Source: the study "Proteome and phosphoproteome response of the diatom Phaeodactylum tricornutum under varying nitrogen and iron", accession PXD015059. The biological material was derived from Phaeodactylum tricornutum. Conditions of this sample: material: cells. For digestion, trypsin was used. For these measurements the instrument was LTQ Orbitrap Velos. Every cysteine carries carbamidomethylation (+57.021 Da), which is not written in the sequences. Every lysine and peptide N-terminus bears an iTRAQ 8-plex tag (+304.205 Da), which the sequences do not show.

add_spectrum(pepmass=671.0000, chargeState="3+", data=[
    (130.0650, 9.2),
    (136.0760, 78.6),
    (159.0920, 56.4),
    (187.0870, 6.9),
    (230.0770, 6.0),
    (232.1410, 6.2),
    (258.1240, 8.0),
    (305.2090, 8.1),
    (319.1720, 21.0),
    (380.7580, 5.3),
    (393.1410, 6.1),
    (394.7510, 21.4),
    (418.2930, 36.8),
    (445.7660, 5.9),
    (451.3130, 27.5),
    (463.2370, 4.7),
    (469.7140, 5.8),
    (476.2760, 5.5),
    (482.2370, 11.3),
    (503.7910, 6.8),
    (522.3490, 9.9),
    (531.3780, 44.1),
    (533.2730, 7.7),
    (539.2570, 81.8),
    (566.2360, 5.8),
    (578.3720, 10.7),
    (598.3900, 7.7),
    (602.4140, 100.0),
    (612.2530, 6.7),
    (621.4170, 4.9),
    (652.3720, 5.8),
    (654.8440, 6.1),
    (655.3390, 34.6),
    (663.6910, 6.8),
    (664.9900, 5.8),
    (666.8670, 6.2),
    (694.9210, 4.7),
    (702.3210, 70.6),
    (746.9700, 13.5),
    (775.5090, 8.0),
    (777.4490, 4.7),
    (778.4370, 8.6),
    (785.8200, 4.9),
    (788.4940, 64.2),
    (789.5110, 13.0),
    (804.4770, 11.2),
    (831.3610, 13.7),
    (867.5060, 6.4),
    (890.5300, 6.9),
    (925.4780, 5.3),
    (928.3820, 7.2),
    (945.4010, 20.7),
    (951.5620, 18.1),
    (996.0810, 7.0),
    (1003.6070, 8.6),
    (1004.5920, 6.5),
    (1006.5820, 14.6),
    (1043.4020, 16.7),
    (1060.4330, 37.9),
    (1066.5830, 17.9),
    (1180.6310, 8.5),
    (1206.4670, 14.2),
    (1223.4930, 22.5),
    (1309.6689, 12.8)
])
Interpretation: LIAWYDNEYGYSGR
Estimated confidence: near certain
Molecular formula: C86[13C]7H131N22[15N]O27 | Calculated monoisotopic mass: 2009.9790 Da | Share of listed intensity explained: 70% | Bonds covered: 12 of 13 | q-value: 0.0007 | Source protein: Glyceraldehyde-3-phosphate dehydrogenase (GapC1, Q9M7R4) | Protein positions: 349-362 | Protein's organism: Phaeodactylum tricornutum | Neutral mass: 2009.978 Da | Order taken from the database: G13-R14
Ion assignments:
136.0760	imm Y
159.0920	imm W
230.0770	int DN
232.1410	y2
258.1240	int AW
319.1720	y3
393.1410	int YDN
418.2930	b1
482.2370	y4
531.3780	b2
539.2570	y5
602.4140	b3
612.2530	y10²⁺
664.9900	p-H2O³⁺
702.3210	y6
788.4940	b4
831.3610	y7
928.3820	y8-NH3
945.4010	y8
951.5620	b5
1043.4020	y9-NH3
1060.4330	y9
1066.5830	b6
1180.6310	b7
1206.4670	y10-NH3
1223.4930	y10
1309.6689	b8